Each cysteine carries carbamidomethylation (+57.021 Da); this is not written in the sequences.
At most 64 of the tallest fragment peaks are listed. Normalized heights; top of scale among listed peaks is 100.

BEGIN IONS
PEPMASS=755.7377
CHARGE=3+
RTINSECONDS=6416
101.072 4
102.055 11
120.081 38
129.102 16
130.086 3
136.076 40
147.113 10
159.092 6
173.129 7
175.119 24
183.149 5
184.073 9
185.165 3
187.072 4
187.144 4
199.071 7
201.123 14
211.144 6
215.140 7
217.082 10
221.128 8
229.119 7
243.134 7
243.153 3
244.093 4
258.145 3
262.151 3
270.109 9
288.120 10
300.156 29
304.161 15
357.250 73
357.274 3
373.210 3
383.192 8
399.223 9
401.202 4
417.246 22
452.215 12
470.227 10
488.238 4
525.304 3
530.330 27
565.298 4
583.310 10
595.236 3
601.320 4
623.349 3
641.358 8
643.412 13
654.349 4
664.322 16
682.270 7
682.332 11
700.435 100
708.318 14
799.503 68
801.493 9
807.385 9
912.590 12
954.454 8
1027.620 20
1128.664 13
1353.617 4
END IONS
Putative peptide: ESALSLASTGGYTDIVGLLLER (very strong, 99%)
Precursor mass error: +0.6 ppm
Share of listed intensity explained: 59%
Bonds covered: 15 of 21
Protein's organism: Homo sapiens
Stretches of unproven order: E1-S2, A7-Y12
Peak labels: a1 (102.055); immonium Y (136.076); internal-LS-CO (173.129); y1 (175.119); b2-H2O (199.071); internal-LS (201.123); internal-LE-CO (215.140); b2 (217.082); internal-DI (229.119); internal-LE (243.134); b3-H2O (270.109); b3 (288.120); y2 (304.161); a4 (373.210); b4-H2O (383.192); b4 (401.202); y3 (417.246); b5-H2O (470.227); b5 (488.238); y4 (530.330); b6-H2O (583.310); b6 (601.320); y5 (643.412); b7-H2O (654.349); y6 (700.435); y7 (799.503); y8 (912.590); y9 (1027.620); y10 (1128.664); b14 (1353.617)

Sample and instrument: The sample comes from Homo sapiens. Conditions of this sample: material: bladder tissue; method: LC-MS/MS, Q Exactive HF. Digestion was done with trypsin. Method used for fragmentation: HCD.